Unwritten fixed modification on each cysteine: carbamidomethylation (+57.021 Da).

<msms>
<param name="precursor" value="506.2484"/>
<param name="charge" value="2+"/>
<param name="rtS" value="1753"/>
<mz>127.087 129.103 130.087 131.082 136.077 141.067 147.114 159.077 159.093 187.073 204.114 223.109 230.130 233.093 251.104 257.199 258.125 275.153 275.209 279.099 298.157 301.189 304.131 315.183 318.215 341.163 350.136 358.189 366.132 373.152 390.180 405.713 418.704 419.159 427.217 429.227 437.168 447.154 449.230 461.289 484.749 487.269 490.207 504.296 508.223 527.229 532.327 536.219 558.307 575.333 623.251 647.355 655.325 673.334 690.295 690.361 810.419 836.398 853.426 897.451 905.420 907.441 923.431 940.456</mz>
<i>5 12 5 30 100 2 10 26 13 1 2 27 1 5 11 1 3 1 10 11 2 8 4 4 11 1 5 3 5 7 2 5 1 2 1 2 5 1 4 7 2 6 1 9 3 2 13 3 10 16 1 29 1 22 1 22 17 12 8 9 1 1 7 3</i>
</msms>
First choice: ASYDAWK[+43.0058]K
Assignment confidence: 85%
Lower-ranked matches: another sequence or form 15%
PTMs: carbamylation on K7; Intensity explained: 77%; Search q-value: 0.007; Precursor neutral mass: 1010.482 Da; Residues whose order the peaks leave open: none
Fragment ions: y_1 147.114, y_2 318.215, y_3 504.296, y_4 575.333, y_5 690.361, y_6 853.426, y_6 2+ 427.217, y_7 940.456, b_2 159.077, b_4 437.168, y_1-H2O 129.103, y_1-NH3 130.087, y_2-NH3 301.189, y_3-NH3 487.269, y_4-NH3 558.307, y_5-NH3 673.334, y_6-NH3 836.398, y_6-NH3 2+ 418.704, y_7-NH3 923.431, b_2-H2O 141.067, b_3-H2O 304.131, b_4-H2O 419.159, a_2 131.082, DA internal 187.073, SY-CO internal 223.109, AW-CO internal 230.130, SY-H2O internal 233.093, SY internal 251.104, AW internal 258.125, YD internal 279.099, YDA internal 350.136, WK[+43.0058] internal 358.189, SYD internal 366.132, DAW internal 373.152, AWK[+43.0058] internal 429.227, YDAW internal 536.219, imm(Y) 136.077, imm(W) 159.093

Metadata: The proteins had been digested by trypsin. Acquired on Orbitrap Exploris 480 with HCD.